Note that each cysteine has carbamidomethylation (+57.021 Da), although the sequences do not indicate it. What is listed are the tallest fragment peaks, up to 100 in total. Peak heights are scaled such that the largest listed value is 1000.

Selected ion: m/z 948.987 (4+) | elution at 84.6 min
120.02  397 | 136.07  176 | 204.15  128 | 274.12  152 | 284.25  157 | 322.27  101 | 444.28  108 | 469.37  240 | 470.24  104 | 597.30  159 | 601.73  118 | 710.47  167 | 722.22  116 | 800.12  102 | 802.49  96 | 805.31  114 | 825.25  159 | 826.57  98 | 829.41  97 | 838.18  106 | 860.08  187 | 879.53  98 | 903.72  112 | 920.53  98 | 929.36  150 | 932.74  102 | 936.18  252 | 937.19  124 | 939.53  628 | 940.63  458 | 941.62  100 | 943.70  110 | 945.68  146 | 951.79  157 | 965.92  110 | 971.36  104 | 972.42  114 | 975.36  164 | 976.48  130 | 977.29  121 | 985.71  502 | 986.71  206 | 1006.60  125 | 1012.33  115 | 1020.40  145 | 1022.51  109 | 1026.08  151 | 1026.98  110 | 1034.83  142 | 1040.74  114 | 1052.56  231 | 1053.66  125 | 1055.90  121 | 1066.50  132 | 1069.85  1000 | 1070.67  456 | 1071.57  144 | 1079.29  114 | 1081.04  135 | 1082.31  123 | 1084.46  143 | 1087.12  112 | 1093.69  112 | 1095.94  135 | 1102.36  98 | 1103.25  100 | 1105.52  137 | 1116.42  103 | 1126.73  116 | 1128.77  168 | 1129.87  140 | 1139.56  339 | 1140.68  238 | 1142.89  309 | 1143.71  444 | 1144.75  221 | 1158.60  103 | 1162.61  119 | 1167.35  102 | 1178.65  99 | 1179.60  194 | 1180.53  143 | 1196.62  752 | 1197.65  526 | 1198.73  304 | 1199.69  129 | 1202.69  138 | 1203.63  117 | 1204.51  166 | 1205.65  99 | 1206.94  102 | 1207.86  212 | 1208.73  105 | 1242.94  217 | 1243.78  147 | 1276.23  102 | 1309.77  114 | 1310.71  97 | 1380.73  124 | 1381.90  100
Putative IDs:
1. YSLTYIYTGLSKHVEDVPAFQALGSLNDLQFFR 0.99
Molecular formula: C177H262N42O51; Calculated monoisotopic mass: 3791.9199 Da; Intensity explained: 43%; Cleavages seen: 14 of 32; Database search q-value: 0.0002; Source protein: Zinc-alpha-2-glycoprotein (AZGP1, P25311); Order not shown by the fragments: Y1-D16, P18-A19, N27-D28, F32-R33
Assigned peaks:
322.27  y_2
469.37  y_3
597.30  y_4
710.47  y_5
939.53  y_7
1052.56  y_8
1139.56  y_9
1196.62  y_10
1380.73  y_12
936.18  b_16++
985.71  b_17++
1069.85  b_19++
1142.89  b_20++
1242.94  b_22++
1178.65  y_10-H2O
1179.60  y_10-NH3
1309.77  y_11 or y_23++
120.02  immonium F
136.07  immonium Y
470.24  y_3 isotope
940.63  y_7 isotope
1053.66  y_8 isotope
1140.68  y_9 isotope
1180.53  y_10-NH3 isotope
1197.65  y_10 isotope
1381.90  y_12 isotope

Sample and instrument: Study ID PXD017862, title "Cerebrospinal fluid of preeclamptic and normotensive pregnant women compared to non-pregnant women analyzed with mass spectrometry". The sample under study is from Homo sapiens. Recorded for this sample: material: cerebrospinal fluid; clinical group: preeclampsia. Cleaved with trypsin. Recorded on Orbitrap Fusion Lumos. Fragment masses are of low resolution, good to about 0.5 m/z.